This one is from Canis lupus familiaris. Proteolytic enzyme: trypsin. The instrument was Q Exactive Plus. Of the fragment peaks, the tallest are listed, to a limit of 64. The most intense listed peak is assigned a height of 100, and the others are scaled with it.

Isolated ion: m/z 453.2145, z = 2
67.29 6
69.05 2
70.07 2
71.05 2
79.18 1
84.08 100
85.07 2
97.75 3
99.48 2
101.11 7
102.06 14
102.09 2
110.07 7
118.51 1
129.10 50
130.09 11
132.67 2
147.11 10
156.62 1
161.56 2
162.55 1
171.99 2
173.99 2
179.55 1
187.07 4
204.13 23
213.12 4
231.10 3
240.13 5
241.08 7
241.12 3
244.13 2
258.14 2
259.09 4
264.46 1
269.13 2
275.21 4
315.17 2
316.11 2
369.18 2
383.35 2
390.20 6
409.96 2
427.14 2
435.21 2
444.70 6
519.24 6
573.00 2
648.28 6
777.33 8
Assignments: y1 (147.11) | y2 (204.13) | y4 (390.20) | y5 (519.24) | y6 (648.28) | y7 (777.33) | b2 (258.14) | y1-H2O (129.10) | y1-NH3 (130.09) | y3-H2O (315.17) | b2-H2O (240.13) | b2-NH3 (241.12) | b3-H2O (369.18) | a1 (101.11) | precursor-NH3++ (444.70) | internal EEG (316.11) | immonium K-NH3 (84.08) | immonium E (102.06)
ID: KEEEGEGK
Confidence: 99%
Other candidates: nothing close
Chemical formula: C36H60N10O17
Precursor error: +0.7 ppm
Explained intensity: 77%
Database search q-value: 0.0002
From protein: Inhibin beta A chain (INHBA, A0A8C0S0W6)
Position in protein: 261-268
Precursor neutral mass: 904.414 Da
Residues whose order the peaks leave open: G5-E6